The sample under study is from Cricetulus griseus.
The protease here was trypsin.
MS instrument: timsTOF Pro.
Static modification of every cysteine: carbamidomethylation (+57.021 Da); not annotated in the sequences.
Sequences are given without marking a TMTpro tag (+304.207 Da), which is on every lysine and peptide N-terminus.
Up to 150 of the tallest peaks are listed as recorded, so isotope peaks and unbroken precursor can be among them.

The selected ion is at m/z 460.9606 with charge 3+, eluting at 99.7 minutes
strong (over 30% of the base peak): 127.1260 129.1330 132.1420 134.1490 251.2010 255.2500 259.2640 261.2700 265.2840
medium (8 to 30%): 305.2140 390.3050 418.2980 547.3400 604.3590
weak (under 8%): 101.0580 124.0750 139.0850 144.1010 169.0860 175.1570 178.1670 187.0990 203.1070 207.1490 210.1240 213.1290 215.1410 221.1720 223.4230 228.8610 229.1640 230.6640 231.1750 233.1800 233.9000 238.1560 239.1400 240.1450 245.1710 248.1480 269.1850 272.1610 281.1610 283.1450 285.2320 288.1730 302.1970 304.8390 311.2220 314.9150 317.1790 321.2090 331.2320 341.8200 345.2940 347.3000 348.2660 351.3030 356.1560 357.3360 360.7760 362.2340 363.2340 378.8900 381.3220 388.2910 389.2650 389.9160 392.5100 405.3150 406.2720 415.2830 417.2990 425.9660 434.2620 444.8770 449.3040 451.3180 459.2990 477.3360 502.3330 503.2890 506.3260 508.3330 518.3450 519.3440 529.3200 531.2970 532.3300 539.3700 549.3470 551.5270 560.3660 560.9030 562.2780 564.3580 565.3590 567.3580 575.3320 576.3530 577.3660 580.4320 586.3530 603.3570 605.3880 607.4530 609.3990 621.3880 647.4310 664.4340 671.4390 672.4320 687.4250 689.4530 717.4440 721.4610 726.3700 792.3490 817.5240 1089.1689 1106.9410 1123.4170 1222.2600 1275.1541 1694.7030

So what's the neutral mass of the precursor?
That works out to 1379.860 Da: (m/z − 1.00728) × 3.

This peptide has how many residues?
It has 7 residues.

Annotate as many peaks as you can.
y1+ +K = 451.32, y2+ +N = 565.36, y3+ +V = 664.43, y4++ +I = 389.27, b1+ +L = 418.30, b2+ +E = 547.34, b3+ +G = 604.36, b4+ +I = 717.44, b2-H2O+ = 529.32, b3-H2O+ = 586.35, a1+ = 390.31, a2+ = 519.34, a4+ = 689.45, cleaved tag = 305.21, reporter ion = 127.13, reporter ion = 129.13, reporter ion = 132.14, reporter ion = 134.15

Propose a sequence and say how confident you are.
LEGIVNK [98%]

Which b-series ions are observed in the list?
b1, b2, b3 and b4.

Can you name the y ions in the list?
y1, y2, y3 and y4.

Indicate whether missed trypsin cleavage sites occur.
None present.

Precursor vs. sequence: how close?
The error is -2.4 ppm, given a calculated m/z of 460.9617.